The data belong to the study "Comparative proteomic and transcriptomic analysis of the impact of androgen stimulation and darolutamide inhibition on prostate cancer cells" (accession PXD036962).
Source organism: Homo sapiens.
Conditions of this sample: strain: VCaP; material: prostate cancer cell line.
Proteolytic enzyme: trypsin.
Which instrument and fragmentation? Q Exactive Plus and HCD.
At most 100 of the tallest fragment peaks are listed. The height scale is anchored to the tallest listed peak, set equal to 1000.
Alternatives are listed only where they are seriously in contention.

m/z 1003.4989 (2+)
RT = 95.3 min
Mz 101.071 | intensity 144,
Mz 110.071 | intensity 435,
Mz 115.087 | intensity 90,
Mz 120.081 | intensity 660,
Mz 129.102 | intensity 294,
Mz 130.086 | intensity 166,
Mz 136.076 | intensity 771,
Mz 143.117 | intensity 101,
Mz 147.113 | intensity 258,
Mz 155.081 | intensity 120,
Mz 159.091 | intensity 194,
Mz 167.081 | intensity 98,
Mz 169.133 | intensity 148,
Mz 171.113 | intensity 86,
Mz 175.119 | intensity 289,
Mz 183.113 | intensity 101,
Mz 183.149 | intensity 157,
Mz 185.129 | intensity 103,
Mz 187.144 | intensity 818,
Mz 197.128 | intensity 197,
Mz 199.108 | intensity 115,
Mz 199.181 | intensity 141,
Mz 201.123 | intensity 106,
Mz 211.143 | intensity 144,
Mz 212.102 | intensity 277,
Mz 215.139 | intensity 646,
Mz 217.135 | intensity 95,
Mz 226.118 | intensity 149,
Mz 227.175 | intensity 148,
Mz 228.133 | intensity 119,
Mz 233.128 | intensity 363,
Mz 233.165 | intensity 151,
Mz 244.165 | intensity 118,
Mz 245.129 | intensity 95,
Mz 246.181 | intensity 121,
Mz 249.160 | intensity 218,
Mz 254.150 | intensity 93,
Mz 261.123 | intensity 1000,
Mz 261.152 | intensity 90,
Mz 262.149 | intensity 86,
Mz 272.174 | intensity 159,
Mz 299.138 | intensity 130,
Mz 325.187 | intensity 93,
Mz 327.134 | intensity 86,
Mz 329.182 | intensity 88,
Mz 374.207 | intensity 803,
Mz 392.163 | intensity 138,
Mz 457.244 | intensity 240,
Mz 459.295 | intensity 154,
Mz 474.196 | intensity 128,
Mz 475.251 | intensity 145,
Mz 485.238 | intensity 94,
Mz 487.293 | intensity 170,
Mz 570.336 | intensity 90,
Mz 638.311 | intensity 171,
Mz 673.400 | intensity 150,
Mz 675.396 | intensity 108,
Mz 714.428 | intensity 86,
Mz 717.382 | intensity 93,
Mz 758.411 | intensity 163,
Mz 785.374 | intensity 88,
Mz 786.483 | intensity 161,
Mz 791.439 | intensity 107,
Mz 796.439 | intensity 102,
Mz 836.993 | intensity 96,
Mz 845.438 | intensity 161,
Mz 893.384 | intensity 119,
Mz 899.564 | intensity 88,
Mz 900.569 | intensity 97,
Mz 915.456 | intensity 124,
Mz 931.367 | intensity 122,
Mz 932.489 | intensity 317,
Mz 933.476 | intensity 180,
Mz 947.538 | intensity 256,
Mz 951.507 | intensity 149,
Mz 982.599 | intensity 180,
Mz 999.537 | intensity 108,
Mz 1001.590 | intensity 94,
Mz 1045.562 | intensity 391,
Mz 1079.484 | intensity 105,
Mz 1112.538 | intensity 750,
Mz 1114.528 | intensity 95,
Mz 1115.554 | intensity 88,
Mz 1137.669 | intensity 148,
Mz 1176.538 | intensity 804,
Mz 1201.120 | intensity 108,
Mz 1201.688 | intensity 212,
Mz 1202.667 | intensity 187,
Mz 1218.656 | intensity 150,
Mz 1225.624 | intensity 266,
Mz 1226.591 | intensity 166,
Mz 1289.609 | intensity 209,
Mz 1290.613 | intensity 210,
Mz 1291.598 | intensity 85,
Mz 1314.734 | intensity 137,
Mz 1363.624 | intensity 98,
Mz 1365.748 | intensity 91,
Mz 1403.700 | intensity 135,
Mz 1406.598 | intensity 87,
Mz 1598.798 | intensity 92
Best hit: TLEPYILPFM[+15.9949]FYNDVK, 99%
Chemical formula: C97H140N18O26S
Calculated monoisotopic mass: 2004.9907 Da
Mass error: -3.7 ppm
Cleavages seen: 9 of 15
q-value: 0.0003
Source protein: Structural maintenance of chromosomes flexible hinge domain-containing protein 1 (SMCHD1, A6NHR9)
Protein positions: 1603-1618
Taxon: Homo sapiens
Measured neutral mass: 2004.983 Da
Annotated peaks:
y1	147.113
y2	246.181
y4	475.251
y5	638.311
y6	785.374
y8	1079.484
y9	1176.538
y10	1289.609
b2	215.139
b6	717.382
y1-H2O	129.102
y1-NH3	130.086
y4-H2O	457.244
y9-CH4SO	1112.538
y10-CH4SO	1225.624
b2-H2O	197.128
a2	187.144
internal-PYI	374.207
internal-PFM[+15.9949]	392.163
internal-PYIL	487.293
F immonium	120.081
Y immonium	136.076
y10 M+1	1290.613